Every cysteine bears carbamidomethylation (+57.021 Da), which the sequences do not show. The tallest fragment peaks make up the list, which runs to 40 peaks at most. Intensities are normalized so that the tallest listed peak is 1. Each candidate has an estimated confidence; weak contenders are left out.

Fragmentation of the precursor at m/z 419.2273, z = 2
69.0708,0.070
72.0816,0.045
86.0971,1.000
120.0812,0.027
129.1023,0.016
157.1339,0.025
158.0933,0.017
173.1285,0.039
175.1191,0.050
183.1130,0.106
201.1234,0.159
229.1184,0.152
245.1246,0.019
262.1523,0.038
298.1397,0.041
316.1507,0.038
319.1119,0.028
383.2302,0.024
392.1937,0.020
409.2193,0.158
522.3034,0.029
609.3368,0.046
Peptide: IDSLFSR
Estimated probability: 99%
Formula: C37H60N10O12
Monoisotopic mass: 836.4392 Da
Mass error: +1.0 ppm
Explained intensity: 84%
Taxon: Helicobacter pylori
Precursor neutral mass: 836.440 Da
Stretches of unproven order: I1-D2
Annotated peaks: y1 at 175.1191, y2 at 262.1523, y3 at 409.2193, y4 at 522.3034, y5 at 609.3368, b2 at 229.1184, b3 at 316.1507, y1-17 at 158.0933, y2-17 at 245.1246, y3-17 at 392.1937, b3-18 at 298.1397, a2 at 201.1234, imm. L/I at 86.0971, imm. F at 120.0812

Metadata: Recorded for this sample: organism: Helicobacter pylori. The digesting enzyme was trypsin.